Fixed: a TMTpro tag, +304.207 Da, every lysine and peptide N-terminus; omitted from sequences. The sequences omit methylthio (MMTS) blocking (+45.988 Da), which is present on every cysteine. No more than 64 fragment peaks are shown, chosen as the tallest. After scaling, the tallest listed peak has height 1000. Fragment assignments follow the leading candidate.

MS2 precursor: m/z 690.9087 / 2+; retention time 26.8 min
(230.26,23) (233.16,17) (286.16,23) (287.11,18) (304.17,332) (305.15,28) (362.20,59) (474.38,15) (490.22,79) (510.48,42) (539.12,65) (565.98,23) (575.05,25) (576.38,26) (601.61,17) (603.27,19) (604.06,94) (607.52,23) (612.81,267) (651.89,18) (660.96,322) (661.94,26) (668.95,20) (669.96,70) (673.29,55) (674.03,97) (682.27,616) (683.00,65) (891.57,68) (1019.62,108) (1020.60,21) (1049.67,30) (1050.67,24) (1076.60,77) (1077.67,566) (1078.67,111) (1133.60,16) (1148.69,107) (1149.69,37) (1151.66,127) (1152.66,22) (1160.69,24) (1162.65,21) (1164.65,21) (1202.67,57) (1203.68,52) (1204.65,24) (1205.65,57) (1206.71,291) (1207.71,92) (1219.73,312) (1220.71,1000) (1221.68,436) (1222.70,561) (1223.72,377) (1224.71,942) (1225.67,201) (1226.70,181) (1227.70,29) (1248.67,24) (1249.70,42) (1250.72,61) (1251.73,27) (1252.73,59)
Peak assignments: y2 +ER 304.17; y4 +GE 490.22; y6 +PK 1019.62; y6(2+) 510.48; b1 +G 362.20; b3 +PK 891.57; b5 +GE 1077.67; b6 +E 1206.71; b6(2+) 604.06; y2-18 286.16; a5 1049.67; precursor-18(2+) 682.27; y6 iso1 1020.60; b5 iso1 1078.67; b6 iso1 1207.71
Top candidate: GPKGEER
Probability correct: 80%
Observed mass: 1379.803 Da

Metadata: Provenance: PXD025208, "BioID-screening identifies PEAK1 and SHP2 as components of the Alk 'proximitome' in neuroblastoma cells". Sampled organism(s): Homo sapiens. Sample details: strain: neuroblastoma cell line expressing inducible ALK-BirA*; material: cells; extract: streptavidin pull-down of biotinylated proteins. Protease used: trypsin. Acquisition details: instrument Orbitrap Fusion Lumos, fragmentation CID. The fragment scans are low resolution (about ±0.5 m/z).